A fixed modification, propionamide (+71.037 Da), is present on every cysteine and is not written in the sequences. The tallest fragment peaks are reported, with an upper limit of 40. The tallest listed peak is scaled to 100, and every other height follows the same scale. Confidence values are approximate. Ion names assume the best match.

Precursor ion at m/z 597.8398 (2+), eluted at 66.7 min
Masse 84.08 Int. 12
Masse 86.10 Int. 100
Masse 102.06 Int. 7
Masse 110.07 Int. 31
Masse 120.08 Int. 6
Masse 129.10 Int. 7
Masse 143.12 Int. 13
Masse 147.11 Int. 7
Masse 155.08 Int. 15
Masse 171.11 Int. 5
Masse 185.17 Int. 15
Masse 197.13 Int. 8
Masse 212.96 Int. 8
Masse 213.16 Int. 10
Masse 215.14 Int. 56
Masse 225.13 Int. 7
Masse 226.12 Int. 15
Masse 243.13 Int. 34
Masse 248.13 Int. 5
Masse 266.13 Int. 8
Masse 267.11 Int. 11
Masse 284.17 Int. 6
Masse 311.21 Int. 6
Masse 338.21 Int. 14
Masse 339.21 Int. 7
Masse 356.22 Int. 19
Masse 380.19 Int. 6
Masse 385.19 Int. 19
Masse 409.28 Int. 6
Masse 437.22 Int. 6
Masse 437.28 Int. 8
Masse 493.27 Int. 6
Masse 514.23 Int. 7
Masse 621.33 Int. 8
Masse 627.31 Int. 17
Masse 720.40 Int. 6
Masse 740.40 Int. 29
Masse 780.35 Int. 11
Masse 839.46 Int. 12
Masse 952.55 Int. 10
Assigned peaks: 248.13 is y2; 385.19 is y3; 514.23 is y4; 627.31 is y5; 740.40 is y6; 839.46 is y7; 952.55 is y8; 243.13 is b2; 356.22 is b3; 225.13 is b2-H2O; 338.21 is b3-H2O; 437.28 is b4-H2O; 102.06 is a1; 215.14 is a2; 185.17 is internal LV-CO; 213.16 is internal LV; 266.13 is internal HQ; 267.11 is internal EH; 380.19 is internal LEH; 86.10 is Imm-L/I; 110.07 is Imm-H
Leading candidate: EILVLLEHQT (0.99)
PTMs: none; Chemical formula: C54H91N13O17; Theoretical neutral mass: 1193.6656 Da; Precursor error: -0.5 ppm; Explained intensity: 73%; Bonds covered: 7 of 9; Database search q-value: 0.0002; Source protein: Desmocollin-2 (DSC2, P33545); Protein's organism: Bos taurus; Cleavage: one end was not made by the enzyme

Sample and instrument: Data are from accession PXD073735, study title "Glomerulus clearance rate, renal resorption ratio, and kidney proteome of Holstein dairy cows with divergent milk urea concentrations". Organism: Bos taurus. Sample conditions: strain: German Holstein; material: kidney cortex and medulla; medium: total mixed ration, 15% crude protein. The protein sample was treated with trypsin for digestion. The experiment used Q Exactive HF as its mass spectrometer.